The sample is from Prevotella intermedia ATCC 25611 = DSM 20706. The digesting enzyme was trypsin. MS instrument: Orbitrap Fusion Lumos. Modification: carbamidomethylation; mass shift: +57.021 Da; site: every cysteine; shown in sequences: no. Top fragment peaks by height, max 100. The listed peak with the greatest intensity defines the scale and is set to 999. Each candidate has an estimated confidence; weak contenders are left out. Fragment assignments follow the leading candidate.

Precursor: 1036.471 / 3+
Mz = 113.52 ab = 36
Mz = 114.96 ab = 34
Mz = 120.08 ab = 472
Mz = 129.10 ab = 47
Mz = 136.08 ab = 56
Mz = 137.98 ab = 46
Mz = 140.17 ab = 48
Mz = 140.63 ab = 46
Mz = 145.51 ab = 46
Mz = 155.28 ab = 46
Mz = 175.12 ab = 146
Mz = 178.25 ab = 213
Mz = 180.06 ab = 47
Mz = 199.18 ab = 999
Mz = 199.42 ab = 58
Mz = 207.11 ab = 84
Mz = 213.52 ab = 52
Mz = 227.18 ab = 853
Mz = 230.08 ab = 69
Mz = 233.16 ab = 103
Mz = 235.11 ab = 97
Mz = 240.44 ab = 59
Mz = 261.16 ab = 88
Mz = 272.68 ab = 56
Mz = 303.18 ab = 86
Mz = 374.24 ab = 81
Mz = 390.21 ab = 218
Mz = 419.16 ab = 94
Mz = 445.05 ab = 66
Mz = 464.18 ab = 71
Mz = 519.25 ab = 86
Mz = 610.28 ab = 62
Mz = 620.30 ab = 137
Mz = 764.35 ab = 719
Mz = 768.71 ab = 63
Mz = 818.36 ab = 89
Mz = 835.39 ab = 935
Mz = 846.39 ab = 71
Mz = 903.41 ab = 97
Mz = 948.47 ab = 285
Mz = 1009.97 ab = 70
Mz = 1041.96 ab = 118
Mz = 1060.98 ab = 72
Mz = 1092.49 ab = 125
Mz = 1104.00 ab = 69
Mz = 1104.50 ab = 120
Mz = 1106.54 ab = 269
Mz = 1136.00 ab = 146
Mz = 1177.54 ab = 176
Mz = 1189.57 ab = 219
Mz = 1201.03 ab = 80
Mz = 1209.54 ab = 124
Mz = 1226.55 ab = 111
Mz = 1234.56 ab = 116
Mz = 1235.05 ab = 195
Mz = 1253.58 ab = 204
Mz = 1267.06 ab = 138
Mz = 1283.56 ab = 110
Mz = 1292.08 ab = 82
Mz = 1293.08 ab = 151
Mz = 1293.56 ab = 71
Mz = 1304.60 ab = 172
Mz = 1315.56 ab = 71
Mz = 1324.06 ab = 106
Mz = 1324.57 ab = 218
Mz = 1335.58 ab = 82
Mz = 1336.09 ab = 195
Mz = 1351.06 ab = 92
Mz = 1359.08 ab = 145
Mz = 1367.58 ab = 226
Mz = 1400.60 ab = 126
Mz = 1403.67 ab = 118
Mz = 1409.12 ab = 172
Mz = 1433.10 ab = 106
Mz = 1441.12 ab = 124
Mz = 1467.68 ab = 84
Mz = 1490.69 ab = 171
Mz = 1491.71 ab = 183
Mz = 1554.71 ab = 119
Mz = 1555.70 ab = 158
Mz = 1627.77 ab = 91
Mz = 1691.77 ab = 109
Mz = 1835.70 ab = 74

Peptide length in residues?
The peptide has 28 residues.

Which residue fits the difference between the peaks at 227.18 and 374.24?
The observed gap, 147.06, agrees with the residue mass of phenylalanine (F), 147.07.

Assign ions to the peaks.
y1 = 175.12; y2 = 303.18; y3 = 390.21; y4 = 519.25; y5 = 620.30; y7 = 764.35; y8 = 835.39; y9 = 948.47; y11 = 1106.54; y12 = 1253.58; y14 = 1467.68; y15 = 1554.71; y16 = 1691.77; y16(2+) = 846.39; y17(2+) = 903.41; y19(2+) = 1041.96; y20(2+) = 1092.49; y21(2+) = 1136.00; y22(2+) = 1209.54; y23(2+) = 1267.06; y24(2+) = 1324.06; y25(2+) = 1367.58; y26(2+) = 1441.12; b2 = 227.18; b3 = 374.24; b22(2+) = 1201.03; y8-NH3 = 818.36; y12-CH4SO = 1189.57; y13-CH4SO = 1304.60; y16-CH4SO = 1627.77; y19-CH4SO(2+) = 1009.97; y21-CH4SO(2+) = 1104.00; y22-CH4SO(2+) = 1177.54; y23-CH4SO(2+) = 1235.05; y24-CH4SO(2+) = 1292.08; y24-NH3(2+) = 1315.56; y25-NH3(2+) = 1359.08; y26-CH4SO(2+) = 1409.12; a2 = 199.18; int FS-CO = 207.11; int NN[+0.9840] = 230.08; int LF-CO = 233.16; int FS = 235.11; int LF = 261.16; int FSNN[+0.9840] = 464.18; imm F = 120.08; imm Y = 136.08; y21-CH4SO(2+)+i = 1104.50; y24(2+)+i = 1324.57; y15+i = 1555.70

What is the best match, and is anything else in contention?
ILFSNN[+0.9840]FSTNYNHSVDM[+15.9949]ASIAGSTESQR, 0.85; or ILFSN[+0.9840]NFSTNYNHSVDM[+15.9949]ASIAGSTESQR, 0.15

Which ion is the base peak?
The peak at m/z 199.18 belongs to a2, i.e. the first 2 residues (IL), charge 1+, minus CO.

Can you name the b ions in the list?
b2, b3 and b22.

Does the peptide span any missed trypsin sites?
Missed sites: 0.